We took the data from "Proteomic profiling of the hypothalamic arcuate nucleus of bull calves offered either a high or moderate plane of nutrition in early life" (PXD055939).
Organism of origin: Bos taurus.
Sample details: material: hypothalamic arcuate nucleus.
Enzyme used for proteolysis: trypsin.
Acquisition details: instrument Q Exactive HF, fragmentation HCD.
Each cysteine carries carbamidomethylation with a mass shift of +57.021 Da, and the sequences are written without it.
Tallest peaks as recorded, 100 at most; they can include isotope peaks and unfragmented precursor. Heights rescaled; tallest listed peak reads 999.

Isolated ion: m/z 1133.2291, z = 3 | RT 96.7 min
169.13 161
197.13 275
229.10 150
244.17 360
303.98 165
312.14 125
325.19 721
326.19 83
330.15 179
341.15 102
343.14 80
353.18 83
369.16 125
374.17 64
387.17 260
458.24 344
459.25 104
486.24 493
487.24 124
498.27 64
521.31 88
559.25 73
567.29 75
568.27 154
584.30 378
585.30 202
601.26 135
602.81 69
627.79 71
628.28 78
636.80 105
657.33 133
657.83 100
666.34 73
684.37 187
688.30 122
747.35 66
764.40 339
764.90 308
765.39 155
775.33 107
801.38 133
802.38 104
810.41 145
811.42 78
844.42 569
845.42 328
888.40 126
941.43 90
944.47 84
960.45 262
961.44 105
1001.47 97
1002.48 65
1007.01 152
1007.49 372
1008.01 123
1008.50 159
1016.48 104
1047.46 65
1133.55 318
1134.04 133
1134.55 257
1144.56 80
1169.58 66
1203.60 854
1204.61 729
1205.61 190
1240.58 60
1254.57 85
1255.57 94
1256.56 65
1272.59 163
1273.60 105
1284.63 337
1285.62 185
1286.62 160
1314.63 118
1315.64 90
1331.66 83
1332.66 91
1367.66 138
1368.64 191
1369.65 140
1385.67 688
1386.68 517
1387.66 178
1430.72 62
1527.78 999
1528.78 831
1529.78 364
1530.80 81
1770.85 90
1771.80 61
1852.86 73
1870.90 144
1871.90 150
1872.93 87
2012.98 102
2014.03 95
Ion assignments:
169.13  internal-VP-CO
197.13  internal-VP
229.10  internal-PM
244.17  y2+
312.14  internal-PMT-H2O
325.19  internal-PVQ
326.19  internal-PVQ iso1
330.15  internal-PMT
341.15  internal-PQD
353.18  b3-NH3+
374.17  internal-PFE
387.17  internal-PMTG
486.24  internal-PYPQ
487.24  internal-PYPQ iso1
498.27  b4+
521.31  internal-PVQPV
559.25  internal-PFEGQ
567.29  b5-H2O+
568.27  b5-NH3+
584.30  y5+
585.30  y5+ iso1
601.26  internal-PYPQD
657.33  y11-H2O++
657.83  y11-H2O++ iso1
666.34  y11++
684.37  internal-PVQPVY
688.30  internal-PFEGQE
764.40  y13++
844.42  y7+
845.42  y7+ iso1
941.43  b8-NH3+
1007.01  y18++
1007.49  y8+
1008.50  y8+ iso1
1203.60  y10+
1204.61  y10+ iso1
1205.61  y10+ iso2
1254.57  b11-H2O+
1255.57  b11-NH3+
1272.59  b11+
1273.60  b11+ iso1
1314.63  y11-NH3+
1315.64  y11-NH3+ iso1
1331.66  y11+
1332.66  y11+ iso1
1367.66  b12-H2O+
1368.64  b12-NH3+
1369.65  b12-NH3+ iso1
1385.67  b12+
1386.68  b12+ iso1
1430.72  y12+
1527.78  y13+
1528.78  y13+ iso1
1529.78  y13+ iso2
1771.80  b16+
1852.86  b17-H2O+
1870.90  b17+
1871.90  b17+ iso1
2012.98  y18+
Best candidate: QQLQSPFEGQEIPMTGVPVQPVYPYPQDPK
Confidence in the match: almost certain
Could also be: none close
Error: -1.3 ppm
Explained intensity: 72%
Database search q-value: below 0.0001
Protein's organism: Bos taurus